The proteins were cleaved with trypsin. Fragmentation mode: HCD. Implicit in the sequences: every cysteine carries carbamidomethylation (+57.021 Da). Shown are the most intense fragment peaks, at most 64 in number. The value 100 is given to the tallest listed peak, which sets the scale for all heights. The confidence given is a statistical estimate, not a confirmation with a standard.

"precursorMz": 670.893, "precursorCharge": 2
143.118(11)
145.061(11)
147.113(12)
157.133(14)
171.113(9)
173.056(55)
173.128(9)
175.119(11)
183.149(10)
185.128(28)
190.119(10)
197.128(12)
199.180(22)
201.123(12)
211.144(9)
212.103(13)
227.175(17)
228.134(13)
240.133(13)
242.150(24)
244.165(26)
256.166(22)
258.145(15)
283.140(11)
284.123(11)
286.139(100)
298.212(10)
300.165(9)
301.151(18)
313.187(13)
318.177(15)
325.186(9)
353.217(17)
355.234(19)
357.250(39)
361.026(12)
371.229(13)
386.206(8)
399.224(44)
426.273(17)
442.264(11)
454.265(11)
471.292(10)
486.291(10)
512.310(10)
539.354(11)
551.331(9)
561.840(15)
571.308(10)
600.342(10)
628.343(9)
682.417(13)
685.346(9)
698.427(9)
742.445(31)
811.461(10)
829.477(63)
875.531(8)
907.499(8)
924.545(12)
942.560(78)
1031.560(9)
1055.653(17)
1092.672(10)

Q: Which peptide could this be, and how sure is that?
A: (carb)-ELILSGTLNPIK
ID confidence: almost certain

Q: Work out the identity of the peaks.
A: a1 at 145.061, y1 at 147.113, b1 at 173.056, LS-CO internal at 173.128, PI-CO internal at 183.149, LI-CO internal at 199.180, LS internal at 201.123, PI internal at 211.144, NP internal at 212.103, LI internal at 227.175, LN internal at 228.134, a2 at 258.145, b2 at 286.139, LNP internal at 325.186, y3 at 357.250, a3 at 371.229, GTLN internal at 386.206, b3 at 399.224, y4-NH3 at 454.265, y4 at 471.292, b4 at 512.310, y7 at 742.445, y8-H2O at 811.461, y8 at 829.477, y9-H2O at 924.545, y9 at 942.560, y10 at 1055.653

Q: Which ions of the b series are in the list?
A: b1, b2, b3 and b4.

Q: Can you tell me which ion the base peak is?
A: The ion b2 gives the peak at m/z 286.139; it corresponds to the first 2 residues (EL), charge 1+.